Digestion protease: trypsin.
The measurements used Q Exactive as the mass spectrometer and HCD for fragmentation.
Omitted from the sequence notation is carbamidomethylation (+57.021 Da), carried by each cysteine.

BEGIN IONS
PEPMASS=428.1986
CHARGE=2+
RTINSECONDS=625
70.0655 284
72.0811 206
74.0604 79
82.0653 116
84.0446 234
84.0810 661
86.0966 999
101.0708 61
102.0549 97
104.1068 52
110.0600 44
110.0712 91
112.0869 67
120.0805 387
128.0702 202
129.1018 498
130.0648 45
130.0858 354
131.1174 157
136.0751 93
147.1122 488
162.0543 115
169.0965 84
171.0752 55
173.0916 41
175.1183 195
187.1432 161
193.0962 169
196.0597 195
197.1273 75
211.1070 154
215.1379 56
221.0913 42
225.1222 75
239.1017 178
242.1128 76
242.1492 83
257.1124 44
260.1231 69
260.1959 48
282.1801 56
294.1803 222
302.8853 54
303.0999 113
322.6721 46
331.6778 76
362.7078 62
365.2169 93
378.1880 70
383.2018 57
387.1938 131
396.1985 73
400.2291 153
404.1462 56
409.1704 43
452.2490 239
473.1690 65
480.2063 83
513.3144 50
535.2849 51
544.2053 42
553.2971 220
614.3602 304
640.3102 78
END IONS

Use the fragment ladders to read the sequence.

In neutral form, the 2+ precursor at m/z 428.1986 has a mass of 854.383 Da.

From a start of water plus a proton (19.018), the y ions read from the C-terminal end:
y1 147.1122: +128.0944 = K
y2 294.1803: +147.0681 = F
y3 365.2169: +71.0366 = A
y4 452.2490: +87.0321 = S
y5 553.2971: +101.0481 = T
From: last y ion; to: whole peptide (MH+); difference: 302.09 = residues not identified by this step

For the b series, read from the N-terminus and start from a proton (1.007):
b 303.0999: +302.0926 = residues not identified by this step
b 404.1462: +101.0463 = T

These singly charged ions give only part of the sequence: [302.0926 Da]TSAFK.

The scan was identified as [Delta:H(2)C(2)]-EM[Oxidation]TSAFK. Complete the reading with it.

302.0926 = [Delta:H(2)C(2)]-EM[Oxidation] (calculated 302.094)
Total: 854.384 Da calculated, 854.383 Da from the precursor.

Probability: 90%
Matched peaks: 147.1122 [y1+ +K], 294.1803 [y2+ +F], 365.2169 [y3+ +A], 452.2490 [y4+ +S], 553.2971 [y5+ +T], 303.0999 [b2+ +[Delta:H(2)C(2)]-EM[Oxidation]], 404.1462 [b3+ +T], 129.1018 [y1-H2O+], 130.0858 [y1-NH3+], 535.2849 [y5-H2O+], 239.1017 [b2-CH4SO+], 473.1690 [b4-H2O+], 544.2053 [b5-H2O+], 128.0702 [a1+], 396.1985 [precursor-CH4SO++], 242.1128 [internal-TSA-H2O], 260.1231 [internal-TSA], 74.0604 [immonium T], 84.0446 [immonium E-H2O], 84.0810 [immonium K-NH3], 102.0549 [immonium E], 120.0805 [immonium F]